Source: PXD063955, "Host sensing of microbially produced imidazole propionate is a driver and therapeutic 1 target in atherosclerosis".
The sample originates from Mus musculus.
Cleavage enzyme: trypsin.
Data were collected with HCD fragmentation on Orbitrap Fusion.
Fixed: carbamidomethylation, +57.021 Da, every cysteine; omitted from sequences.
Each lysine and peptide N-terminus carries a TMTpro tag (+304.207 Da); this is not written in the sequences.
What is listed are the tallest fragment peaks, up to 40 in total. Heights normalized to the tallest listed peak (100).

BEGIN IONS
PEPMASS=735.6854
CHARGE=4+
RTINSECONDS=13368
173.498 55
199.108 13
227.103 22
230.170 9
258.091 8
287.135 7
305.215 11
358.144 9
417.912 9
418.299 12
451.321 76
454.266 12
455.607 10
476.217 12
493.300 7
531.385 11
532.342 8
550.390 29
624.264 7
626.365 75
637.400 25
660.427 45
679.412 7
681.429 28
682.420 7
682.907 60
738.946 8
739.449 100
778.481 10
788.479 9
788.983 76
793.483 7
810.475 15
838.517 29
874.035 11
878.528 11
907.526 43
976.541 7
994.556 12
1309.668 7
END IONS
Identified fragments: 451.321 = y1, 550.390 = y2, 681.429 = y3, 810.475 = y4, 907.526 = y5, 454.266 = y5++, 626.365 = b6++, 682.907 = b7++, 739.449 = b8++, 788.983 = b9++, 838.517 = b10++, 874.035 = b11++, 199.108 = int(PE-CO), 227.103 = int(PE), 287.135 = int(TGQ), 358.144 = int(PEM), 305.215 = intact tag
What it could be:
1. EVNKGDILVVATGQPEMVK (0.99)
Modifications: only the fixed ones
Monoisotopic mass: 2938.6983 Da
Intensity explained: 67%
Cleavages seen: 11 of 18
From protein: C-1-tetrahydrofolate synthase, cytoplasmic (Mthfd1, Q922D8)
Protein positions: 205-223
Protein's organism: Mus musculus
Residues whose order the peaks leave open: E1-D6, T12-Q14